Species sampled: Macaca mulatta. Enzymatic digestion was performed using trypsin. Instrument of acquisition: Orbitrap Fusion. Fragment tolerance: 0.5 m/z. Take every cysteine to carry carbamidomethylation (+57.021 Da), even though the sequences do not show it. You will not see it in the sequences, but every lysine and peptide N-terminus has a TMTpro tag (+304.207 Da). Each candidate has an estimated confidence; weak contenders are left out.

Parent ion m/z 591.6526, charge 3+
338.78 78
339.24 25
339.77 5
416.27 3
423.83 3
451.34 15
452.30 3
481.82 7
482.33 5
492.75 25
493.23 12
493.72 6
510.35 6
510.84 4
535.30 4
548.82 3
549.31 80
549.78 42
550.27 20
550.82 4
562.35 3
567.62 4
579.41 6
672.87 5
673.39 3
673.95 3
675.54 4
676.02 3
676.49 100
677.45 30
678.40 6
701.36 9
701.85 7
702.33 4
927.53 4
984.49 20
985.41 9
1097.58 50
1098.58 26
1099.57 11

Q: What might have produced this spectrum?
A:
* MCAMEGLPQK (confidence 99%)

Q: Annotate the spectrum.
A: 676.49 = y3; 549.31 = b7++; 338.78 = y3++; 1097.58 = b7; 677.45 = y3 iso1; 1098.58 = b7 iso1; 492.75 = b6++; 984.49 = b6; 451.34 = y1; 985.41 = b6 iso1; 579.41 = y2; 927.53 = b5; 452.30 = y1 iso1; 423.83 = y5++; 562.35 = y2-NH3

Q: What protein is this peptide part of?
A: Afamin (AFM, A0A5F7ZHW4), residues 98 to 107; it is shared, with other genes numbering 1.